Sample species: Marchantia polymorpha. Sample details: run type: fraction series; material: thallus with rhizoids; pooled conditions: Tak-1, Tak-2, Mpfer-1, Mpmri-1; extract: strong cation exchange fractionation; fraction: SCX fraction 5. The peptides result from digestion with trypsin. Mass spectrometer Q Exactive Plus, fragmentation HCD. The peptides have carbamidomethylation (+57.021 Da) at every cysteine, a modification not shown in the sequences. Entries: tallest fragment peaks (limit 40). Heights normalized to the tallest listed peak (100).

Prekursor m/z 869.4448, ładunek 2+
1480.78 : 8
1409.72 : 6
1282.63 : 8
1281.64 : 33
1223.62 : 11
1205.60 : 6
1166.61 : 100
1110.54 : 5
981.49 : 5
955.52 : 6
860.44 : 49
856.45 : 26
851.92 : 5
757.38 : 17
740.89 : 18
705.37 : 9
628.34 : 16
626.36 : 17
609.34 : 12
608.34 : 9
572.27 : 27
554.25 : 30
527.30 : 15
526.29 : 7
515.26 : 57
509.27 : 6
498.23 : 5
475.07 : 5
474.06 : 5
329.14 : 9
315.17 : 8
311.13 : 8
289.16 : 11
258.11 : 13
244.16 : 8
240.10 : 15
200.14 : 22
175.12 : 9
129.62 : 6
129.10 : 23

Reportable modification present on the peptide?
None.

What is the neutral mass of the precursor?
Taking the proton mass 1.00728 off the m/z and then multiplying by 2 gives 1736.875 Da.

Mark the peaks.
175.12 is y1, 289.16 is y2, 515.26 is y4, 628.34 is y5, 757.38 is y6, 856.45 is y7, 955.52 is y8, 1166.61 is y10, 1281.64 is y11, 1409.72 is y12, 705.37 is y12^2+, 1480.78 is y13, 740.89 is y13^2+, 258.11 is b2, 329.14 is b3, 572.27 is b5, 1110.54 is b10, 1223.62 is b11, 498.23 is y4-NH3, 240.10 is b2-H2O, 311.13 is b3-H2O, 554.25 is b5-H2O, 1205.60 is b11-H2O, 860.44 is parent-H2O^2+, 200.14 is int(AK), 315.17 is int(AKD)

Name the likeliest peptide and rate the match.
EQAKDPNVVEIPENR
Posterior probability: 99%